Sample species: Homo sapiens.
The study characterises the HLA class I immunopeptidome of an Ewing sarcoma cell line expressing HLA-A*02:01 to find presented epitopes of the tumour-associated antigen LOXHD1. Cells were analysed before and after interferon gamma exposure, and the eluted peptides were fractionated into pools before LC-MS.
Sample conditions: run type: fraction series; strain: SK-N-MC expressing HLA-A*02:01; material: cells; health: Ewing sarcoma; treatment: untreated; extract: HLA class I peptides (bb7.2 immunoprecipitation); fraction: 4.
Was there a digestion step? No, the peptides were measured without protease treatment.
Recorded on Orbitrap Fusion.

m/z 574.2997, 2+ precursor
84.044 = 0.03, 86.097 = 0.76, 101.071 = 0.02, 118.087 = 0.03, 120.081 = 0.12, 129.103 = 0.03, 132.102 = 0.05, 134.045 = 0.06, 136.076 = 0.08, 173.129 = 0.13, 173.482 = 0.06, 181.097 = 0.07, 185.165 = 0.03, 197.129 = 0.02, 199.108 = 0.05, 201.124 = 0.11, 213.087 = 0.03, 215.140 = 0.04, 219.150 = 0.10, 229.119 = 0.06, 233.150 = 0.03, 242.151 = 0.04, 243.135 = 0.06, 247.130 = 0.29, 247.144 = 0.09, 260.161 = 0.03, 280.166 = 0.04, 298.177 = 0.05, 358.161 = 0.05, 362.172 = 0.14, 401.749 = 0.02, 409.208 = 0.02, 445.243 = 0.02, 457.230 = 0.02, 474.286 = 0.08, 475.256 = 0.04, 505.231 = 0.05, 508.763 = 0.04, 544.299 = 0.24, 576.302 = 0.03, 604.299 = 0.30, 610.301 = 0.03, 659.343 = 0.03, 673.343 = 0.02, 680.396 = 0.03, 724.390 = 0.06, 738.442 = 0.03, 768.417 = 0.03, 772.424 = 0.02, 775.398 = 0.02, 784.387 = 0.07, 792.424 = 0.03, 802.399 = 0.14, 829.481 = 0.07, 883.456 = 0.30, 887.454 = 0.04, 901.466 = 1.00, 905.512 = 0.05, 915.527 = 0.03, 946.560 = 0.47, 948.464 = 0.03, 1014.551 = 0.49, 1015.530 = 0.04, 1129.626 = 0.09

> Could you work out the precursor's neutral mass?
1146.585 Da. Working: subtract the proton mass 1.00728 from the m/z, then multiply by 2.

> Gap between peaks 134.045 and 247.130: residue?
Delta = 113.085; match: leucine or isoleucine (L/I) (residue mass 113.084).

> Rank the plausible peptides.
FVDLEPTVID
Confidence in the match: 99%

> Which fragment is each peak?
134.05  y1
247.13  y2
544.30  y5
673.34  y6
247.14  b2
362.17  b3
475.26  b4
604.30  b5
802.40  b7
901.47  b8
1014.55  b9
229.12  y2-H2O
768.42  y7-H2O
784.39  b7-H2O
883.46  b8-H2O
219.15  a2
576.30  a5
173.13  internal TV-CO
181.10  internal PT-H2O
199.11  internal PT
201.12  internal TV
215.14  internal LE-CO
243.14  internal LE
280.17  internal PTV-H2O
298.18  internal PTV
358.16  internal DLE
457.23  internal VDLE
84.04  imm. E-H2O
86.10  imm. L/I
120.08  imm. F

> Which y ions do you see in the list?
y1, y2, y5 and y6.

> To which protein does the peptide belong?
Tubulin alpha chain-like 3 (TUBAL3, A6NHL2), residues 74 to 83; the same sequence is also encoded elsewhere (other genes: 4).

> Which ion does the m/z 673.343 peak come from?
The identity of the m/z 673.343 peak is y6: the last 6 residues (EPTVID), charge 1+.

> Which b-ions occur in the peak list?
b2, b3, b4, b5, b7, b8 and b9.